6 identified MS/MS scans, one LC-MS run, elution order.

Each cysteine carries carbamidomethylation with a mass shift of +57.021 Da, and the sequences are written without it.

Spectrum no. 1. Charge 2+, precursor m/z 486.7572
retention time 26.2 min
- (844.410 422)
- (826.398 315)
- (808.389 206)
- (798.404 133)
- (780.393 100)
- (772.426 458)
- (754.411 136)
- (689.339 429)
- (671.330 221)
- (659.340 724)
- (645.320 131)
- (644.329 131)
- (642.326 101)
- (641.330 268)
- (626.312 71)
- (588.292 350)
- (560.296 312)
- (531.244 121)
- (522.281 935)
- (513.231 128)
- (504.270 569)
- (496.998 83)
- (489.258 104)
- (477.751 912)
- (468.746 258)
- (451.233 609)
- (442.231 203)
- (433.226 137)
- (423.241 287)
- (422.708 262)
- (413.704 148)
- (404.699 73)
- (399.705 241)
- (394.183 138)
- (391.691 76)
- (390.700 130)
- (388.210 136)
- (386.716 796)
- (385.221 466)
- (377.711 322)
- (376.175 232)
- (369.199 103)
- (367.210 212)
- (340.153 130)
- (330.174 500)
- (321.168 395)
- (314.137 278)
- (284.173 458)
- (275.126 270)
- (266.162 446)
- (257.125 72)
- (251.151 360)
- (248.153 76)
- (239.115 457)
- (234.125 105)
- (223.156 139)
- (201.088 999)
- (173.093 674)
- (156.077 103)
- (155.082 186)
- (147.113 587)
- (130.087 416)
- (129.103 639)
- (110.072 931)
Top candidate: AELHHTHK
Reliability: 99%
Runners-up: nothing close
Protein: Centrosomal protein of 72 kDa (CEP72, Q9P209); Taxon: Homo sapiens
Explained peaks:
110.072  imm H
129.103  y1-H2O+
130.087  y1-NH3+
147.113  y1+
173.093  a2+
201.088  b2+
223.156  int LH-CO
239.115  int HT
251.151  int LH
266.162  y2-H2O+
275.126  int HH
284.173  y2+
321.168  y5-H2O++
330.174  y5++
367.210  y3-H2O+
376.175  int HHT
377.711  y6-H2O++
385.221  y3+
386.716  y6++
388.210  int LHH
404.699  b7-H2O++
413.704  b7++
433.226  b4-H2O+
442.231  y7-H2O++
451.233  b4+
477.751  p-H2O++
489.258  int LHHT
504.270  y4-H2O+
513.231  int HHTH
522.281  y4+
560.296  a5+
588.292  b5+
641.330  y5-H2O+
659.340  y5+
671.330  b6-H2O+
689.339  b6+
754.411  y6-H2O+
772.426  y6+
798.404  a7+
808.389  b7-H2O+
826.398  b7+

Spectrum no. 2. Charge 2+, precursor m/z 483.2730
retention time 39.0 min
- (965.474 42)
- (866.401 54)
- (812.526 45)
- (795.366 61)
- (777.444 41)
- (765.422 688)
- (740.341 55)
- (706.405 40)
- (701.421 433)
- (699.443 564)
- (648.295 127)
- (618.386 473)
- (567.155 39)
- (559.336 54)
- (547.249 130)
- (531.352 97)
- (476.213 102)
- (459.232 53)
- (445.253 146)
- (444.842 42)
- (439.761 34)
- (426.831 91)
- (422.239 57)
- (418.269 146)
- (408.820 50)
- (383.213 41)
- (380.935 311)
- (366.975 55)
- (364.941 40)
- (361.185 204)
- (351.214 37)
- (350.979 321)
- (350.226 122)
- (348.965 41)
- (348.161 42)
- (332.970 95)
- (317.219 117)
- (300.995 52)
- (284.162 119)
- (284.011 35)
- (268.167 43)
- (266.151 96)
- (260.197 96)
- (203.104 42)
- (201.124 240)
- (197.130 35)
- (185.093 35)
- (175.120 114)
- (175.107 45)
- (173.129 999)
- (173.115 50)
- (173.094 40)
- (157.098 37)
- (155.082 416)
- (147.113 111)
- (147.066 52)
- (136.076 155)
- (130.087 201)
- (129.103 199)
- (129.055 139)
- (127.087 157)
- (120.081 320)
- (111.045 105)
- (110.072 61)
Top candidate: SLM[+15.9949]SLTGLK
Reliability: 99%
Runners-up: nothing close
Protein: Centrosomal protein of 72 kDa (CEP72, Q9P209); Taxon: Homo sapiens
Explained peaks:
129.103  y1-H2O+
130.087  y1-NH3+
147.113  y1+
173.129  a2+
201.124  b2+
260.197  y2+
284.162  b3-CH4SO+
317.219  y3+
348.161  b3+
351.214  y7-CH4SO++
383.213  y7++
418.269  y4+
439.761  y8++
531.352  y5+
618.386  y6+
701.421  y7-CH4SO+
765.422  y7+

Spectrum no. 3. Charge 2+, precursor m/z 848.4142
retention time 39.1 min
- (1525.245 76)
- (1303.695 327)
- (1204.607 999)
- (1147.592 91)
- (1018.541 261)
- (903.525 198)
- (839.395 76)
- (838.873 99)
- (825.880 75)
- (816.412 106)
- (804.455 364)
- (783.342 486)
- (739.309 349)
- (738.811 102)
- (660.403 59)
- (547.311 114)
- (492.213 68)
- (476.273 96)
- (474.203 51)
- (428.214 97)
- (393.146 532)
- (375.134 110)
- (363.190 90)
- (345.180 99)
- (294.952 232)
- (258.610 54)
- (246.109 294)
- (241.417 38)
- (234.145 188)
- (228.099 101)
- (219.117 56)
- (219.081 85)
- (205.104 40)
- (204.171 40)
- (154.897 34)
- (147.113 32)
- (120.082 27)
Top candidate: SSAM[+15.9949]VGEDVGSLALESK
Reliability: 99%
Runners-up: nothing close
Protein: Centrosomal protein of 72 kDa (CEP72, Q9P209); Taxon: Homo sapiens
Explained peaks:
147.113  y1+
219.081  int AM[+15.9949]
228.099  b3-H2O+
234.145  y2+
246.109  b3+
345.180  y3-H2O+
363.190  y3+
375.134  b4-H2O+
393.146  b4+
428.214  b5-CH4SO+
474.203  b5-H2O+
476.273  y4+
492.213  b5+
547.311  y5+
660.403  y6+
804.455  y8+
816.412  p-CH4SO++
839.395  p-H2O++
903.525  y9+
1018.541  y10+
1147.592  y11+
1204.607  y12+
1303.695  y13+

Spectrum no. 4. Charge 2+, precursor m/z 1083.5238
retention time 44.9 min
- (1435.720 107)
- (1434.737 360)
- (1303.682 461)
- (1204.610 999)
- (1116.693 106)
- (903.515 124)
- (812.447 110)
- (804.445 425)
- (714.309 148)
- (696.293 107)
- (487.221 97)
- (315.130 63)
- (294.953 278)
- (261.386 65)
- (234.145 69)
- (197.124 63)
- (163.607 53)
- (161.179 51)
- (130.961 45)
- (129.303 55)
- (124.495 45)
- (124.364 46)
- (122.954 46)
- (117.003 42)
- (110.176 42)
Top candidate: TAAQDSSAMVGEDVGSLALESK
Reliability: 90%
Runners-up: nothing close
Protein: Centrosomal protein of 72 kDa (CEP72, Q9P209); Taxon: Homo sapiens
Explained peaks:
234.145  y2+
315.130  int AQD
487.221  b5+
714.309  b8-H2O+
804.445  y8+
903.515  y9+
1204.610  y12+
1303.682  y13+
1434.737  y14+

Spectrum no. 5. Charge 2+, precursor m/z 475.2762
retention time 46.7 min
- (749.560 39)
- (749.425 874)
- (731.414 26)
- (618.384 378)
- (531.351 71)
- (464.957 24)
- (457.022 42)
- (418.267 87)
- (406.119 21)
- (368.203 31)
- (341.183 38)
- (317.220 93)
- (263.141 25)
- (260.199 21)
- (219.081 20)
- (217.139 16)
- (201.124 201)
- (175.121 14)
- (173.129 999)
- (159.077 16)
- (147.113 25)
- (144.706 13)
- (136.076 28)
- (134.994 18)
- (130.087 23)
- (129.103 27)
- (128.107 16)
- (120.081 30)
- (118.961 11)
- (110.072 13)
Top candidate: SLMSLTGLK
Reliability: 99%
Runners-up: nothing close
Protein: Centrosomal protein of 72 kDa (CEP72, Q9P209); Taxon: Homo sapiens
Explained peaks:
129.103  y1-H2O+
130.087  y1-NH3+
147.113  y1+
159.077  int TG
173.129  a2+
201.124  b2+
219.081  int MS
260.199  y2+
317.220  y3+
418.267  y4+
531.351  y5+
618.384  y6+
731.414  y7-H2O+
749.425  y7+

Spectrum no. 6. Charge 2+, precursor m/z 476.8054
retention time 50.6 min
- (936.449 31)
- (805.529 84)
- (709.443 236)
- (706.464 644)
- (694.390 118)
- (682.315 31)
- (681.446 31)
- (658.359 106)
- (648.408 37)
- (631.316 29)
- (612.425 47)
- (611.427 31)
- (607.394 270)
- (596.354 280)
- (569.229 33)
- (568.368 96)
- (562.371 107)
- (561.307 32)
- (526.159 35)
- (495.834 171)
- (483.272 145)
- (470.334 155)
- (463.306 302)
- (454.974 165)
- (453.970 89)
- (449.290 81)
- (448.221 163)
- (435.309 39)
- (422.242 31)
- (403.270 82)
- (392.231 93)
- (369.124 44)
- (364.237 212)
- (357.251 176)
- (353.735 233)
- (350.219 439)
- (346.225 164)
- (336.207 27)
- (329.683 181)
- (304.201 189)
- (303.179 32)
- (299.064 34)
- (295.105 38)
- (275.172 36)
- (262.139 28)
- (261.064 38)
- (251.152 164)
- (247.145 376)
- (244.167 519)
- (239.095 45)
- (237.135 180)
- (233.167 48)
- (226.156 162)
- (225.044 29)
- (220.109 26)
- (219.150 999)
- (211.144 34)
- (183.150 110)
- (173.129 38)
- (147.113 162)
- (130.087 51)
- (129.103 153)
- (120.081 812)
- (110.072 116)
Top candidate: FVVHLLPK
Reliability: 99%
Runners-up: nothing close
Protein: Centrosomal protein of 72 kDa (CEP72, Q9P209); Taxon: Homo sapiens
Explained peaks:
110.072  imm H
120.081  imm F
129.103  y1-H2O+
130.087  y1-NH3+
147.113  y1+
183.150  int LP-CO
211.144  int LP
219.150  a2+
226.156  y2-H2O+
237.135  int VH
244.167  y2+
247.145  b2+
251.152  int HL
304.201  y5++
350.219  int VHL
353.735  y6++
357.251  y3+
364.237  int HLL
403.270  y7++
449.290  int VVHL
463.306  int VHLL
470.334  y4+
483.272  b4+
596.354  b5+
607.394  y5+
681.446  a6+
706.464  y6+
709.443  b6+
805.529  y7+

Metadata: Biological source: Homo sapiens. The fragments were produced by HCD.